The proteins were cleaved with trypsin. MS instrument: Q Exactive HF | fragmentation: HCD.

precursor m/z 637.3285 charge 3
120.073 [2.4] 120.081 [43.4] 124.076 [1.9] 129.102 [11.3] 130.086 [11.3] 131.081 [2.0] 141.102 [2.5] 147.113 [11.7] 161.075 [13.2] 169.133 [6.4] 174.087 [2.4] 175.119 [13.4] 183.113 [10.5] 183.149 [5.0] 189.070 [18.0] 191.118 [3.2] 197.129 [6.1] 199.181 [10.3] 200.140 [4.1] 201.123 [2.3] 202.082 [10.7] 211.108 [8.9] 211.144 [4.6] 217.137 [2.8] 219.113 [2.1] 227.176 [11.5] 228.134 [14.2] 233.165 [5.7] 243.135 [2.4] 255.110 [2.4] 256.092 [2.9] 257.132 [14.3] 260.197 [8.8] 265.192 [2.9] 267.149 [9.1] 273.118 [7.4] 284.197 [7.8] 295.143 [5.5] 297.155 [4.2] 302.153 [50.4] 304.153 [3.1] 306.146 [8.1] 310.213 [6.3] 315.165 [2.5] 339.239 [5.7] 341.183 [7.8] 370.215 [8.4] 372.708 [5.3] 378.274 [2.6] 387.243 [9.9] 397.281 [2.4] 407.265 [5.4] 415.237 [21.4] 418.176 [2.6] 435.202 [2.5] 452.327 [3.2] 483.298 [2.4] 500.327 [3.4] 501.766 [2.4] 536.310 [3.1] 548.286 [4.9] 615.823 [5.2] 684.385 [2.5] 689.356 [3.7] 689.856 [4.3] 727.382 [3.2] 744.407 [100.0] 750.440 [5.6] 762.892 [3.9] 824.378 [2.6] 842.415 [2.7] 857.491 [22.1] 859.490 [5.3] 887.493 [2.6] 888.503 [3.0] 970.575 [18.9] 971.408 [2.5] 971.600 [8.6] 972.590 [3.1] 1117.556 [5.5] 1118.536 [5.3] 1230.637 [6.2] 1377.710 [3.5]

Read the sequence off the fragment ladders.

Precursor m/z 637.3285 at 3+ works out to 1908.964 Da neutral mass.

For the y series, read from the C-terminus and start from water plus a proton (19.018):
y1 147.113: +128.095 = K
y2 260.197: +113.084 = L/I
y3 407.265: +147.068 = F
y4 536.310: +129.045 = E
y6 750.440: +214.130 = a gap that may be L/I + T (this step gives no order)
y7 887.493: +137.053 = H
y9 1117.556: +230.063 = maybe D + D
y10 1230.637: +113.081 = L/I
y11 1377.710: +147.073 = F
From the end of the y ladder to the whole peptide (MH+): 532.26 = residues not identified by this step

b ladder (N-terminus first), start = proton (1.007):
b2 228.134: +227.127 = a gap that may be A + R, or L/I + N, or Q + V (this step gives no order)
b3 315.165: +87.031 = S

Joining the ladders at b 315.165 and y 1377.710: 218.10 = a gap that may be A + F (this step gives no order)

From these steps alone: {227.127}S{218.10}FL{230.063}H{214.130}EFLK. I and L are not distinguished.

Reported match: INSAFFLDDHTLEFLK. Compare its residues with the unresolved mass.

227.127: IN, 227.127 by calculation
218.10: AF, 218.106 by calculation
230.063: DD, 230.054 by calculation
214.130: TL, 214.132 by calculation
The whole peptide comes to 1908.962 Da, against 1908.964 measured.

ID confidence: 99%
Labelled peaks: imm F (120.081) | y1-H2O (129.102) | y1-NH3 (130.086) | y1 (147.113) | a2 (200.140) | b2-NH3 (211.108) | b2 (228.134) | int NSA-H2O (255.110) | y2 (260.197) | int NSA (273.118) | b3-H2O (297.155) | int SAF (306.146) | b3 (315.165) | y3 (407.265) | y8 2+ (501.766) | y4 (536.310) | y10 2+ (615.823) | y11 2+ (689.356) | y11 2+ 13C (689.856) | y6 (750.440) | y12 2+ (762.892) | y7 (887.493) | y9 (1117.556) | y10 (1230.637) | y11 (1377.710)